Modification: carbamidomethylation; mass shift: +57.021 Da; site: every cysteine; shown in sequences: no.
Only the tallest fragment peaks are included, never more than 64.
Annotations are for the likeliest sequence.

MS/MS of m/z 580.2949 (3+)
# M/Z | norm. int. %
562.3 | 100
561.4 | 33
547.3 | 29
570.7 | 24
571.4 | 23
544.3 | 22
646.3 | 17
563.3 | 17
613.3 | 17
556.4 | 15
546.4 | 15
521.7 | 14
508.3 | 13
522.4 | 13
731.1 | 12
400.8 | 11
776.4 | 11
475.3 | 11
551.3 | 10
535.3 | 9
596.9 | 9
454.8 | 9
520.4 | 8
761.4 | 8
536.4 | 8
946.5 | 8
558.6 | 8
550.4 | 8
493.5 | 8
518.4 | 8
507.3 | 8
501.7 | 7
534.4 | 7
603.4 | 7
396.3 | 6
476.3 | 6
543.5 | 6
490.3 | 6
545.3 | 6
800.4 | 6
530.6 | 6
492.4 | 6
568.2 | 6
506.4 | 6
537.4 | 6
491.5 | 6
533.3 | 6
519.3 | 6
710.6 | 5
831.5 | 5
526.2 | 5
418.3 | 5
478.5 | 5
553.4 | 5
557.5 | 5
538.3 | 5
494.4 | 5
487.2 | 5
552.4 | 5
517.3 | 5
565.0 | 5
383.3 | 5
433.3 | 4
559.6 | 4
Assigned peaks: y3 (418.3), y5 (646.3), y7 (831.5), y9 2+ (546.4), b5 (535.3), b7 (761.4), b8 2+ (454.8), b11 2+ (596.9), y4 or b10 2+ (547.3)
Suggested sequence: KGVSYLLM(ox)GQVEENR, very strong
PTMs: oxidation on M8 | Precursor error: -5.2 ppm | Share of listed intensity explained: 15% | Protein match: Procollagen C-endopeptidase enhancer 1 (PCOLCE, Q15113) | Position in protein: 394-408 | Taxon: Homo sapiens | Precursor neutral mass: 1737.863 Da

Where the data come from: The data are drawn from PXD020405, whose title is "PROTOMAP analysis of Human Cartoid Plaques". The sample derives from Homo sapiens. 100 µg protein extract separated on 10% SDS-PAGE; each lane cut into 22 bands, in-gel trypsin digestion; label-free LC-MS/MS on LTQ or LTQ Orbitrap Velos. Experimental condition: material: carotid atherosclerotic plaque tissue; clinical group: carotid atherosclerosis; method: SDS-PAGE in-gel tryptic digest, label-free LC-MS/MS; fraction: gel band 11. Protease: trypsin. The method of fragmentation was CID. Fragment m/z values are accurate only to about 0.5.